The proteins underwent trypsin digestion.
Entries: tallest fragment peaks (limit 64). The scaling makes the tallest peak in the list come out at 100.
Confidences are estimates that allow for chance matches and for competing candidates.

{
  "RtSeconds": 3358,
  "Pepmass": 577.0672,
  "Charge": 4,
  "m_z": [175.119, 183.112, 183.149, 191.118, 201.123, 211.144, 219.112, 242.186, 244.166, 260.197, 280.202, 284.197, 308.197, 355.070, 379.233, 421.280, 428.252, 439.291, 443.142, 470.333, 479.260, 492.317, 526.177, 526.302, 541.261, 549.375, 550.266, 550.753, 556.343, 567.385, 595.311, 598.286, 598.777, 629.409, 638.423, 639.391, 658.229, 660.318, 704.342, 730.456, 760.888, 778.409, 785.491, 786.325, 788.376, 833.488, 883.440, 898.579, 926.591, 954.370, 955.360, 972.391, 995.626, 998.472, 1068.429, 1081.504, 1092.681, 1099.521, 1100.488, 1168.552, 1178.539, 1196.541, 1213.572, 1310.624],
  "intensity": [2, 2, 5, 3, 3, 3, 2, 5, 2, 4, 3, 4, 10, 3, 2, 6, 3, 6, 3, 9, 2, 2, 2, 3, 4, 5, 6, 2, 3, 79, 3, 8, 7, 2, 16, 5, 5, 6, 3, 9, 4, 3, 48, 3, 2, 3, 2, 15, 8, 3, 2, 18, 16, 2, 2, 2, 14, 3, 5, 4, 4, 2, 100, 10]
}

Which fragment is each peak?
183.149 -> internal-PI-CO; 191.118 -> internal-FA-CO; 211.144 -> internal-PI; 219.112 -> internal-FA; 242.186 -> b2+; 260.197 -> y2+; 284.197 -> y5++; 308.197 -> internal-PPI; 379.233 -> internal-APPI; 421.280 -> internal-PPIL; 428.252 -> b4+; 443.142 -> internal-PDDD; 470.333 -> y4+; 526.302 -> internal-PPIFA; 541.261 -> b10-H2O++; 550.266 -> b10++; 556.343 -> b5+; 567.385 -> y5+; 598.286 -> b11-H2O++; 598.777 -> b11-NH3++; 638.423 -> y6+; 658.229 -> internal-PDDDTN; 704.342 -> b13++; 760.888 -> b14++; 785.491 -> y7+; 883.440 -> b8+; 898.579 -> y8+; 995.626 -> y9+; 998.472 -> b9+; 1081.504 -> b10-H2O+; 1092.681 -> y10+; 1099.521 -> b10+; 1196.541 -> b11-NH3+; 1213.572 -> b11+; 1310.624 -> b12+

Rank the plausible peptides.
IKGEKPDDDTNPPIFAPPILK 0.99

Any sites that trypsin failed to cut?
1; cleavage was missed after K2.

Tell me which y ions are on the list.
y2, y4, y5, y6, y7, y8, y9 and y10.

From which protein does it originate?
Glutathione S-transferase (SMACR_12864, A0A8S8ZIX0), residues 130 to 150.

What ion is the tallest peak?
Ion: b11+. m/z: 1213.572. Corresponds to the first 11 residues (IKGEKPDDDTN), charge 1+.